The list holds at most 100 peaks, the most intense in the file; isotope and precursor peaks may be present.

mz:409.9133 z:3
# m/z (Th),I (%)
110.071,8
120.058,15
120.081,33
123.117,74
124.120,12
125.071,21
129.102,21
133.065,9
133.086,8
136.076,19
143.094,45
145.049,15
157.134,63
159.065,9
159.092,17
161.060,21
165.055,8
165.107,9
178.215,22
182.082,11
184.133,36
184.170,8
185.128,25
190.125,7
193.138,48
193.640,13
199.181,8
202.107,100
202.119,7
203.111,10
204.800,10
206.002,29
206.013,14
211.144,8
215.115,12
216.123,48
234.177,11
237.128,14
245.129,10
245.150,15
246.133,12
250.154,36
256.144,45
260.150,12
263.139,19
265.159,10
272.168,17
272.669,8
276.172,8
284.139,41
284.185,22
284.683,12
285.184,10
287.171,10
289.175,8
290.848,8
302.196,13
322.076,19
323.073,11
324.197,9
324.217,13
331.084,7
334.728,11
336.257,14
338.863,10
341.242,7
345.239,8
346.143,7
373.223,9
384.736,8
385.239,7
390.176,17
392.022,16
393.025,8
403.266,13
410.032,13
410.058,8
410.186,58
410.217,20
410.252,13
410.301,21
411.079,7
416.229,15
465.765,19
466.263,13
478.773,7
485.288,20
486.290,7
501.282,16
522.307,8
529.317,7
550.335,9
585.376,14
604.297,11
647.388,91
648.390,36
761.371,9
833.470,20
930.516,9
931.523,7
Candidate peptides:
1. ALLPWPFKQK (prob. 99%)
Chemical formula: C62H94N14O12 | Monoisotopic mass: 1226.7176 Da | Mass error: +0.4 ppm | Matched intensity: 22% | Bond coverage: 6 of 9 | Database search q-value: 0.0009 | Protein: TNF receptor-associated factor 3 (TRAF3, Q13114) | Protein positions: 484-493 | Neutral mass: 1226.718 Da
Assignments: 120.081 (immonium F) | 129.102 (y1-H2O+) | 157.134 (a2+) | 159.092 (immonium W) | 185.128 (b2+) | 324.197 (y5++) | 403.266 (y3+) | 465.765 (y7++) | 466.263 (y7++ 13C) | 522.307 (y8++) | 550.335 (y4+) | 647.388 (y5+) | 648.390 (y5+ 13C) | 833.470 (y6+) | 930.516 (y7+) | 931.523 (y7+ 13C)

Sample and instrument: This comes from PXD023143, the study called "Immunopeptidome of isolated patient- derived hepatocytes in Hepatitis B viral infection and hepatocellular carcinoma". Origin (species): Homo sapiens. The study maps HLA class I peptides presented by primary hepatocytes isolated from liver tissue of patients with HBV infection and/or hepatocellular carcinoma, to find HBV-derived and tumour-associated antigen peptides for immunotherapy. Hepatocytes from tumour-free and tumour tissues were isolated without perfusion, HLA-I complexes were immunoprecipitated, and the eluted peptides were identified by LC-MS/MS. Recorded for this sample: extract: HLA-I bound peptides (immunoprecipitation). These are peptides measured without any protease digest. Instrument and fragmentation method: Orbitrap Fusion Lumos, HCD.